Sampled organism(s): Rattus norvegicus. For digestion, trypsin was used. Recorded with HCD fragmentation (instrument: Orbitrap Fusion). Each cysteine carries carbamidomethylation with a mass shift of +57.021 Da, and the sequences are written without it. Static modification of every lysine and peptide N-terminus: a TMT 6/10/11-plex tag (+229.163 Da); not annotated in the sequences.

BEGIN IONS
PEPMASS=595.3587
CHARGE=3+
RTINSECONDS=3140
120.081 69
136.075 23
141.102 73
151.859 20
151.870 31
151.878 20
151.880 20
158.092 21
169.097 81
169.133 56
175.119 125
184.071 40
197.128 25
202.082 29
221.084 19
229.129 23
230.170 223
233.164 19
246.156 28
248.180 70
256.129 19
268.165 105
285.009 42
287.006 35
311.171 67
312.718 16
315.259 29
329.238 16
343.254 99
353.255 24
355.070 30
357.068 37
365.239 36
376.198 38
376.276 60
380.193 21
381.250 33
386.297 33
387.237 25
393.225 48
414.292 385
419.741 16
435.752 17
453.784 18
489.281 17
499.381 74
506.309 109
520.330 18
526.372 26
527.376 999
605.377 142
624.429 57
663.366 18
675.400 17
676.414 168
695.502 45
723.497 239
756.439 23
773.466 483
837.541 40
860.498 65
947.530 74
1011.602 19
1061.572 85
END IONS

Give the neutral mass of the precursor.
Multiplying (m/z − 1.00728) by 3 gives a neutral mass of 1783.054 Da.

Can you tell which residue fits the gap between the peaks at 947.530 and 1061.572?
Subtraction gives 114.042, which matches the residue mass of asparagine (N) (114.043).

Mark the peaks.
immonium F at 120.081, int PA-CO at 141.102, y1-NH3 at 158.092, int PA at 169.097, int PV-CO at 169.133, y1 at 175.119, int NS-H2O at 184.071, int PV at 197.128, int NS at 202.082, y2-NH3 at 229.129, intact tag at 230.170, y2 at 246.156, int SPA at 256.129, int PAV at 268.165, int PVN at 311.171, a1 at 315.259, b1 at 343.254, y3-NH3 at 376.198, int ALPV at 381.250, a2 at 386.297, y7²⁺ at 387.237, y3 at 393.225, b2 at 414.292, y4-NH3 at 489.281, a3 at 499.381, y4 at 506.309, b3 at 527.376, y5 at 605.377, b4 at 624.429, y6 at 676.414, a5 at 695.502, b5 at 723.497, y7-NH3 at 756.439, y7 at 773.466, b6 at 837.541, y8 at 860.498, y9 at 947.530, b8 at 1011.602, y10 at 1061.572

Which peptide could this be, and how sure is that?
1. LALPVNSSPAVIFAR 0.99

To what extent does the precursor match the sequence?
Error -0.9 ppm vs. calculated m/z 595.3592.

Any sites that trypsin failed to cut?
No site was missed.

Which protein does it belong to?
Choline O-acetyltransferase (Chat, P32738), residues 100 to 114.